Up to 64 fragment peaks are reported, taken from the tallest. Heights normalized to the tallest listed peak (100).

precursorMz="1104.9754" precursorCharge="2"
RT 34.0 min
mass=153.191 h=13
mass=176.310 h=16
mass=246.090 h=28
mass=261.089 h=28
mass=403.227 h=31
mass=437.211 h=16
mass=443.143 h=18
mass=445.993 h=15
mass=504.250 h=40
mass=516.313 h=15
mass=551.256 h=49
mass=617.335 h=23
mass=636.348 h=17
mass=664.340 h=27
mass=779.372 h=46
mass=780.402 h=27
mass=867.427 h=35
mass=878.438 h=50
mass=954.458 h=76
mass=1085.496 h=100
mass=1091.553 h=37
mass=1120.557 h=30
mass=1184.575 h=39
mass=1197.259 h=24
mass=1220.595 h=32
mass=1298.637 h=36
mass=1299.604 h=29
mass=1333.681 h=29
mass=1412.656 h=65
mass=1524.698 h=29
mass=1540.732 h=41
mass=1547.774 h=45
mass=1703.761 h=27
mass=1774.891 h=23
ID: EMMNYQNNVMSSYLNNTR - secure, 99%
Elemental formula: C90H141N27O32S3 | Calculated mass: 2207.9398 Da | Mass error: -1.6 ppm | Share of listed intensity explained: 49%
Fragment matches:
- 246.09: internal-MN
- 261.09: b2
- 504.25: y4
- 617.34: y5
- 780.40: y6
- 867.43: y7
- 954.46: y8
- 1085.50: y9
- 1184.58: y10
- 1298.64: y11
- 1412.66: y12
- 1540.73: y13
- 1703.76: y14

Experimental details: Experimental condition: organism: Plasmodium falciparum. Digestion: trypsin. Acquired with HCD fragmentation.